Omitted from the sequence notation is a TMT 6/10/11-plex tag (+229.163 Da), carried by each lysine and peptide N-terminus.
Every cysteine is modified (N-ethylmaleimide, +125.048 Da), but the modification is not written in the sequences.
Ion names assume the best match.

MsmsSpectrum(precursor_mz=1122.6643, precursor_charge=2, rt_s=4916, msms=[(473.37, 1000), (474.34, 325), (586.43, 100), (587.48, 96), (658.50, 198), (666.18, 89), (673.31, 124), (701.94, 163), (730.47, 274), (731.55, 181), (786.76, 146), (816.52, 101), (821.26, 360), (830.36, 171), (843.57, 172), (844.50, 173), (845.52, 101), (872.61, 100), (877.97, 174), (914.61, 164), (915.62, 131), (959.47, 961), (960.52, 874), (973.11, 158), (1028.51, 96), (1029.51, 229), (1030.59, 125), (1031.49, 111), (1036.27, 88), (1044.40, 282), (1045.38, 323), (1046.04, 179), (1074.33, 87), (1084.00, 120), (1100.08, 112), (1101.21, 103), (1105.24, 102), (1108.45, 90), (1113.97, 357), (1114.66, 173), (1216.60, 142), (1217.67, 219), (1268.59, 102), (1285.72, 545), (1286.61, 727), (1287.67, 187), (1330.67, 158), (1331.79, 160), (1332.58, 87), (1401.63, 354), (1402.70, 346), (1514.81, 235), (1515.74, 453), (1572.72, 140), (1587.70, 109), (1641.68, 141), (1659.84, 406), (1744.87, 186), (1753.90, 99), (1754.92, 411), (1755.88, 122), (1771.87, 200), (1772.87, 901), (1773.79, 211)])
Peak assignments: [(473.37, "y2"), (474.34, "y2 iso1"), (586.43, "y3"), (658.50, "b2"), (673.31, "y4"), (730.47, "y5"), (816.52, "a3"), (843.57, "y6"), (844.50, "b3"), (845.52, "b3 iso1"), (914.61, "y7"), (959.47, "b4"), (1028.51, "y8"), (1113.97, "parent-H2O²⁺"), (1216.60, "b6"), (1285.72, "y10"), (1330.67, "b7"), (1331.79, "b7 iso1"), (1401.63, "b8"), (1402.70, "b8 iso1"), (1514.81, "b9"), (1753.90, "b12-H2O"), (1754.92, "b12-NH3"), (1755.88, "b12-NH3 iso1"), (1771.87, "b12")]
Interpretation: AKWDAWNALGSLPK (99%)
Elemental formula: C97[13C]12H169N22[15N]3O25 | Error: +4.7 ppm | Matched intensity: 44% | Protein match: Enoyl-CoA delta isomerase 2 (Eci2, Q9WUR2) | Protein's organism: Mus musculus | Residues whose order the peaks leave open: A1-K2, A5-W6, P13-K14

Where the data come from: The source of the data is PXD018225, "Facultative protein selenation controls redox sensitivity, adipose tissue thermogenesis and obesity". Source organism: Mus musculus. Proteolysis was carried out with trypsin. Fragment spectra were generated by CID and measured on LTQ Orbitrap Velos. Expect fragment mass errors of up to 0.5 m/z.